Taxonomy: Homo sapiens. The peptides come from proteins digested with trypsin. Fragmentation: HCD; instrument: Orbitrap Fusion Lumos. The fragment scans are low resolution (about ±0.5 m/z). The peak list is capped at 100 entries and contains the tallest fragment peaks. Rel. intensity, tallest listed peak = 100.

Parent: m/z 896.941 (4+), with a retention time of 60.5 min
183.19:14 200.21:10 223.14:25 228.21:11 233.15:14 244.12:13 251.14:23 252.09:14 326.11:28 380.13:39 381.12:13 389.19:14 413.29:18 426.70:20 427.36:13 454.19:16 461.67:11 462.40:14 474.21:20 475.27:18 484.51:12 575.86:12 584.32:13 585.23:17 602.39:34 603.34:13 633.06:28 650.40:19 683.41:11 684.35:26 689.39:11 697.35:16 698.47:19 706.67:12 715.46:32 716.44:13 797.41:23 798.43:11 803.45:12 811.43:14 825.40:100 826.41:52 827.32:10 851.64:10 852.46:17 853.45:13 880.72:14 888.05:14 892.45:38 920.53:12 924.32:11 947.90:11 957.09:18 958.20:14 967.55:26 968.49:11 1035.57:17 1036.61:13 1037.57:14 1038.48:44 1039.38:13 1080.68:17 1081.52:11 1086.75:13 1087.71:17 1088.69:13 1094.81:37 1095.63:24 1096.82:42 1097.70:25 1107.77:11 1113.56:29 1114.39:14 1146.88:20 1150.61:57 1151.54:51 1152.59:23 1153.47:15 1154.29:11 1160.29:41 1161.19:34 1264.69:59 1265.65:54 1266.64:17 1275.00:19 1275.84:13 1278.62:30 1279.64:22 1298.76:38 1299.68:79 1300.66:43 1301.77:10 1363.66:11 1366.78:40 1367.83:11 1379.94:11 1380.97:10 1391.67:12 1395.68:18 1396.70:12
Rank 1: YRFETQPLDQISEESHNIMPSIDHIQGGNVK at M+2 - tentative, 55%; else YRFETQPLDQISEESHN(+0.98)IMPSIDHIQGGNVK at M+1 - tentative, 40%
A deamidated peptide is hard to tell from a heavier isotope of the unmodified one.
From protein: Xin actin-binding repeat-containing protein 2 (XIRP2, A4UGR9); Position in protein: 1214-1244; Species: Homo sapiens; Neutral mass: 3583.735 Da (M+2 peak)
Assigned peaks, taking the likeliest candidate: y2-H2O (228.21), b6++ (413.29), y5 (474.21), y9++ (484.51), b9++ (575.86), y6-H2O or y11++ (584.32), y6 (602.39), y6 iso1 (603.34), y12++ (633.06), b5 (697.35), y7-NH3 or y13++ (698.47), y7 (715.46), y7 iso1 (716.44), a6 (797.41), b6 (825.40), b6 iso1 (826.41), y8 (852.46), y16++ (880.72), y17++ (924.32), y9 (967.55), y9 iso1 (968.49), b8 (1035.57), b8 iso1 (1036.61), y10 (1080.68), y10 iso1 (1081.52), b18++ (1094.81), y20++ (1096.82), b9 (1150.61), b9 iso1 (1151.54), b19++ (1160.29), y12 (1264.69), y12 iso1 (1265.65), y23++ (1275.00), b10 (1278.62), b10 iso1 (1279.64), b22-H2O++ (1299.68), y25++ (1379.94), b11 (1391.67), y13 (1395.68), y13 iso1 (1396.70)